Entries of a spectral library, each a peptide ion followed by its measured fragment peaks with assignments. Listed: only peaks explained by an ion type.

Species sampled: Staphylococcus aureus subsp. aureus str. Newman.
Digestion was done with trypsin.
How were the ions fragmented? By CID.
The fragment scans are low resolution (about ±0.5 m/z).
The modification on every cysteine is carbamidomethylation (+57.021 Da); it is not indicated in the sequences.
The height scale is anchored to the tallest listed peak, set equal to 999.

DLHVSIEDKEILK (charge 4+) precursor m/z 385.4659
BEGIN PEAKS
	201.1 Th, 70 "a2"
	366.1 Th, 120 "b3"
	373.4 Th, 260 "y3 or y6(2+)"
	428.9 Th, 555 "y7-H2O(2+)"
	437.8 Th, 999 "y7(2+) or y11(3+)"
	475.4 Th, 152 "y12(3+)"
	494.4 Th, 276 "y8(2+)"
	502.2 Th, 182 "y4"
	538.0 Th, 76 "y9(2+)"
	552.3 Th, 93 "b5"
	587.6 Th, 34 "y10(2+)"
END PEAKS
ID confidence: near certain, 99%

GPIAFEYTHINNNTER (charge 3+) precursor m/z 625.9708
BEGIN PEAKS
	268.1 Th, 31 "b3"
	339.3 Th, 49 "b4"
	486.3 Th, 34 "b5"
	550.0 Th, 53 "y9(2+)"
	696.0 Th, 256 "y11(2+)"
	769.6 Th, 919 "y12(2+)"
	805.2 Th, 999 "y13(2+)"
	861.7 Th, 282 "y14(2+)"
END PEAKS
ID confidence: near certain, 99%

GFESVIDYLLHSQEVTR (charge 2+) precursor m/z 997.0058
BEGIN PEAKS
	375.2 Th, 64 "y3"
	502.3 Th, 138 "b5-H2O"
	623.5 Th, 70 "y10(2+)"
	632.4 Th, 117 "y5"
	719.4 Th, 756 "y6"
	730.4 Th, 72 "b7-H2O"
	737.6 Th, 114 "y12(2+)"
	787.0 Th, 76 "y13(2+)"
	830.7 Th, 223 "y14(2+)"
	856.5 Th, 999 "y7"
	857.5 Th, 382 "y7 M+1"
	893.5 Th, 81 "b8-H2O"
	911.5 Th, 69 "b8"
	969.6 Th, 666 "y8"
	970.6 Th, 310 "y8 M+1"
	1024.6 Th, 79 "b9"
	1082.7 Th, 379 "y9"
	1083.7 Th, 126 "y9 M+1"
	1119.7 Th, 59 "b10-H2O"
	1137.7 Th, 118 "b10"
	1245.8 Th, 603 "y10"
	1246.7 Th, 311 "y10 M+1"
	1274.8 Th, 326 "b11"
	1275.8 Th, 170 "b11 M+1"
	1360.7 Th, 545 "y11"
	1473.8 Th, 368 "y12"
	1474.8 Th, 237 "y12 M+1"
END PEAKS
ID confidence: near certain, 99%